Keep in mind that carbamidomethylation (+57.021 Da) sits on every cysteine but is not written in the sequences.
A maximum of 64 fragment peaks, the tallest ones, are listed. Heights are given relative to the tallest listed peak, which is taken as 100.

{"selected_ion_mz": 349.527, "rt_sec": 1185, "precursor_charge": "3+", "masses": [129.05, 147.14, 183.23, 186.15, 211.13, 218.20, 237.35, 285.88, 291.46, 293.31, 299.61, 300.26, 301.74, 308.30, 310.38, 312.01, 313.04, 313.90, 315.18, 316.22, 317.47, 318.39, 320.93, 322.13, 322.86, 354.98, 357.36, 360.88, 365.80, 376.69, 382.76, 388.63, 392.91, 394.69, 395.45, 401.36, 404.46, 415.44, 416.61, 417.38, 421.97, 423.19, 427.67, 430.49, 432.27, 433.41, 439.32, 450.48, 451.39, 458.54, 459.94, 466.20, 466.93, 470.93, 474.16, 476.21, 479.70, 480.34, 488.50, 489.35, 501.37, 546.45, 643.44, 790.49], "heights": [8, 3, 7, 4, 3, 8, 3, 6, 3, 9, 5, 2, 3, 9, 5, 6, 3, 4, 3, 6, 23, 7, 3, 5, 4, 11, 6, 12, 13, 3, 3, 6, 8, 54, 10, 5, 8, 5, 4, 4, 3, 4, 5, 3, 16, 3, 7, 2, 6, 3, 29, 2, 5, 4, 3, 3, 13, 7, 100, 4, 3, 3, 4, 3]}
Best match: AGKFPNDVAK (near certain)
Modifications: none
Formula: C47H75N13O14
Theoretical neutral mass: 1045.5556 Da
Explained intensity: 44%
Bond coverage: 9 of 9
Source protein: cAMP-dependent protein kinase catalytic subunit (EPK2, Q9SXP9)
Protein positions: 114-123
Stretches of unproven order: none
Marked peaks: 147.14: y1, 218.20: y2, 317.47: y3, 432.27: y4, 546.45: y5, 643.44: y6, 790.49: y7, 459.94: y8^2+, 488.50: y9^2+, 501.37: b5, 308.30: b6^2+, 365.80: b7^2+, 479.70: y9-H2O^2+ or y9-NH3^2+, 433.41: y4 isotope

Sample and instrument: The sample comes from Euglena gracilis. Proteomic study of the flagella and pellicle of the photosynthetic protist Euglena gracilis. Isolated flagellar and pellicle fractions were each compared with whole cell lysate, three replicates each, to find proteins enriched in each fraction. Conditions of this sample: strain: Z1; medium: Hutner's medium; material: flagellar fraction. The peptides come from proteins digested with trypsin. Instrument used: LTQ Orbitrap Velos. Fragmentation used: CID. Fragment masses are of low resolution, good to about 0.5 m/z.